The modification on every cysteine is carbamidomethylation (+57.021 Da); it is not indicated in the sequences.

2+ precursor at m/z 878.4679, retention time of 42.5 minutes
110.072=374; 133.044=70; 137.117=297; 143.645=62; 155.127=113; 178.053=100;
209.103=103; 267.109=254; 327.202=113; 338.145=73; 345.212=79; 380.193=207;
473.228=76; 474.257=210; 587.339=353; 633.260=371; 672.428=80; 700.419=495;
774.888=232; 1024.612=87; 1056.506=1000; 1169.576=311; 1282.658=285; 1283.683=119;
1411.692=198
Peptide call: K(+8)AHEILPNLVCCSAK(+8)
Probability correct: 99%
Molecular formula: C62[13C]12H126N18[15N]4O22S2; Intensity explained: 97%; Cleavages seen: 9 of 14; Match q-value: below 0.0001; Residues the ladder does not order: K1-A2, P7-L9, C12-A14
Fragment ions: immonium H (110.072); immonium C(cam) (133.044); y1-H2O (137.117); y1 (155.127); internal-AH (209.103); internal-HE (267.109); b3-H2O (327.202); internal-AHE (338.145); b3 (345.212); internal-HEI (380.193); y4 (473.228); b4 (474.257); b5 (587.339); y5 (633.260); a6 (672.428); b6 (700.419); y13²⁺ (774.888); b9 (1024.612); y9 (1056.506); y10 (1169.576); y11 (1282.658); b11 (1283.683); y12 (1411.692)

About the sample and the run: The proteins had been digested by trypsin. MS/MS on Q Exactive, fragmentation by HCD.